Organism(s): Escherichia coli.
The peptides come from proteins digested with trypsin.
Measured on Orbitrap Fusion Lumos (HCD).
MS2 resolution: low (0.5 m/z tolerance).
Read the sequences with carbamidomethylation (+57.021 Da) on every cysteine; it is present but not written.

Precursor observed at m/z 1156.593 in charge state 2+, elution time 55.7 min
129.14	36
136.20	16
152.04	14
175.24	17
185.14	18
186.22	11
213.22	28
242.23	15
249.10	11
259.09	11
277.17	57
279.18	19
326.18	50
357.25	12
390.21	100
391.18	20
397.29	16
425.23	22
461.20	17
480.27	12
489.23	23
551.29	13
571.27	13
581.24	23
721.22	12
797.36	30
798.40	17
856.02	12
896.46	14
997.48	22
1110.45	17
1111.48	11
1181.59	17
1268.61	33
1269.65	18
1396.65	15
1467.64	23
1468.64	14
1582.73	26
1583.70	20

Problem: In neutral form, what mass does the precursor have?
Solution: From (m/z − 1.00728) × 2 we get 2311.171 Da.

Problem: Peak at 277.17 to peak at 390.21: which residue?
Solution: Peak-to-peak difference 113.04; matches leucine or isoleucine (L/I), residue mass 113.08.

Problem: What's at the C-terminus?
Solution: R, that is, arginine.

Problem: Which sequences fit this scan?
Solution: M[Oxidation]ELVLKDAQSALTVSETTFGR
Chance of being right: 99%
Alternative assignments: none

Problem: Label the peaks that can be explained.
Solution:
  390.21 b3
  277.17 b2
  1268.61 y12
  797.36 y7
  1582.73 y15
  1467.64 y14
  489.23 b4
  581.24 y5
  997.48 y9
  1583.70 y15 isotope
  391.18 b3 isotope
  1269.65 y12 isotope
  175.24 y1
  461.20 a4
  798.40 y7 isotope
  1181.59 y11
  1110.45 y10
  1396.65 y13
  1468.64 y14 isotope
  896.46 y8
  480.27 y4
  856.02 y16++
  1111.48 y10 isotope
  249.10 a2
  259.09 b2-H2O

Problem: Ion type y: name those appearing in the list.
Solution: y1, y4, y5, y7, y8, y9, y10, y11, y12, y13, y14, y15 and y16.